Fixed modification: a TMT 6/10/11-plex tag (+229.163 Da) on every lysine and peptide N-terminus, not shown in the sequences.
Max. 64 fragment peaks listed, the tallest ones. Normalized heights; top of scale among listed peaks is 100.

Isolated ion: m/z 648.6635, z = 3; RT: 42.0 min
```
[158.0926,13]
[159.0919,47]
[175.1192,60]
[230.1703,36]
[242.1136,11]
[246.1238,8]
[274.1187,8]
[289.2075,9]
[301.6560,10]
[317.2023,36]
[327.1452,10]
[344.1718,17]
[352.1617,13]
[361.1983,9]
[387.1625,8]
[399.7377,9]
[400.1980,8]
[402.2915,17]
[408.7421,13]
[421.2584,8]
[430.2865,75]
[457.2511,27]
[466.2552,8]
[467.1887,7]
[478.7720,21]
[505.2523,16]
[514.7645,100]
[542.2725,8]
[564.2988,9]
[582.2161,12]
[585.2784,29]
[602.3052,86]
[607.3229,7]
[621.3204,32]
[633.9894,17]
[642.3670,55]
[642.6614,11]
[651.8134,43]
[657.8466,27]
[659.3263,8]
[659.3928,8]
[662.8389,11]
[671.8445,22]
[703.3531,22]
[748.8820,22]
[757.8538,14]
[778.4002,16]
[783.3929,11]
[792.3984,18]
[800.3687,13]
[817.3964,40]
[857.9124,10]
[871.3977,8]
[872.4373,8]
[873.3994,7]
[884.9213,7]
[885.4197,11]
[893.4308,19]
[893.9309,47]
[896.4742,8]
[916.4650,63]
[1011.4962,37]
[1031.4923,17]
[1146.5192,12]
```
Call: SLPDRDDVNTPGSWR, 99%
PTMs: only the fixed ones; Formula: C80[13C]4H131N24[15N]O28; Monoisotopic mass: 1942.9700 Da; Explained intensity: 79%; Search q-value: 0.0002; Protein match: Eukaryotic initiation factor 4B (eIF4B, Q7PLL3); Protein's organism: Drosophila melanogaster; Measured neutral mass: 1942.969 Da; Order not shown by the fragments: P3-D4
Identified fragments:
y1+ 175.1192
y2+ 361.1983
y4+ 505.2523
y5+ 602.3052
y5++ 301.6560
y6+ 703.3531
y7+ 817.3964
y8+ 916.4650
y9+ 1031.4923
y10+ 1146.5192
y11++ 651.8134
y13++ 757.8538
b1+ 317.2023
b2+ 430.2865
b4+ 642.3670
b5++ 399.7377
b6++ 457.2511
b7++ 514.7645
b8++ 564.2988
b9++ 621.3204
b10++ 671.8445
b12++ 748.8820
b13++ 792.3984
y1-NH3+ 158.0926
y2-NH3+ 344.1718
y5-NH3+ 585.2784
y7-NH3+ 800.3687
y7-H2O++ 400.1980
b6-NH3+ 896.4742
b7-NH3+ 1011.4962
b10-H2O++ 662.8389
b13-H2O++ 783.3929
a1+ 289.2075
a2+ 402.2915
parent-H2O+++ 642.6614
internal-PGS 242.1136
internal-SW-CO 246.1238
internal-SW 274.1187
internal-DRD 387.1625
imm(W) 159.0919
cleaved tag 230.1703

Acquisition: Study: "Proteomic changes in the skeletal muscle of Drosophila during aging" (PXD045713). The sample under study is from Drosophila melanogaster. Sample conditions: run type: fraction series; strain: w1118; material: thorax (skeletal muscle), male; mixed conditions: age 1 week and 8 weeks; fraction: 9. Cleavage enzyme: trypsin. Spectra were acquired by HCD fragmentation; the instrument was Orbitrap Fusion.